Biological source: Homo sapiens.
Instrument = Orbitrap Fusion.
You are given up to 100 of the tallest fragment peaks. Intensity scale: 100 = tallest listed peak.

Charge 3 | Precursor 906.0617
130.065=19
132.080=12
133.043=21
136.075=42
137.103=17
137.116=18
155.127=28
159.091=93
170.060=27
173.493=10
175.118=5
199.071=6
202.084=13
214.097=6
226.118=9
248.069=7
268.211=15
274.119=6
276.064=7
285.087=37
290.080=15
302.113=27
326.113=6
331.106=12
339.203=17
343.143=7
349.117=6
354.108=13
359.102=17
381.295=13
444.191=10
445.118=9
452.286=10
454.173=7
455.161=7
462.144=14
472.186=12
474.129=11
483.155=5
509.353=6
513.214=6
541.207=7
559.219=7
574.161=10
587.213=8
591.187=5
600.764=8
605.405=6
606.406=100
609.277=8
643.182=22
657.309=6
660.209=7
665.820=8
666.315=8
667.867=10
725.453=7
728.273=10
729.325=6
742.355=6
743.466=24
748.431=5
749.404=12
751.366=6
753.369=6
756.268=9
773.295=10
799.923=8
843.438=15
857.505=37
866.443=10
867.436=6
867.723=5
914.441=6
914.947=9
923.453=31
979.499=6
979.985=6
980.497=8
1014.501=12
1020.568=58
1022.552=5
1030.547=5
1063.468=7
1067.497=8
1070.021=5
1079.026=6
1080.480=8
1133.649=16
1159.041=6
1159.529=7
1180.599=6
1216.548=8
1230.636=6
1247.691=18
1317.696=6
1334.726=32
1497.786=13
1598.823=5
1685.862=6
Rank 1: WDC(cam)ES(ph)IC(cam)STYSNLYNHPQLIK(+8) 99%
Modifications: carbamidomethylation on C3, phosphorylation on S5, carbamidomethylation on C7 and a heavy SILAC label on K21; Formula: C109[13C]6H171N28[15N]2O40PS2; Calculated mass: 2715.1590 Da; Mass error: +1.6 ppm; Protein's organism: Homo sapiens; Order taken from the database: W1-D2
Labelled peaks: {"606.406": "y5", "159.091": "imm(W)", "1020.568": "y8", "136.075": "imm(Y)", "857.505": "y7", "1334.726": "y11", "923.453": "y15^2", "155.127": "y1", "302.113": "b2", "743.466": "y6", "133.043": "imm(C(cam))", "1247.691": "y10", "137.116": "y1-H2O", "339.203": "int(PQL)", "1133.649": "y9", "843.438": "y14^2", "268.211": "y2", "290.080": "int(C(cam)E)", "462.144": "b3", "381.295": "y3", "1497.786": "y12", "202.084": "int(SN)", "1014.501": "y17-H3PO4^2", "331.106": "int(C(cam)ST-H2O)", "749.404": "y12^2", "773.295": "b6-H3PO4", "452.286": "int(PQLI)", "667.867": "y11^2", "226.118": "int(PQ)", "914.947": "y15-NH3^2", "980.497": "y16^2 iso1", "1216.548": "y20-H3PO4^2", "799.923": "y13^2", "1159.529": "y19-H3PO4^2 iso1", "660.209": "b5-H3PO4", "276.064": "int(DC(cam))", "248.069": "int(C(cam)S)", "914.441": "y15-H2O^2", "1317.696": "y11-NH3", "1159.041": "y19-H3PO4^2", "1685.862": "y14", "349.117": "int(C(cam)ST)", "274.119": "a2", "1079.026": "y18-H3PO4^2", "509.353": "y4", "979.985": "y16^2", "591.187": "b4", "1598.823": "y13"}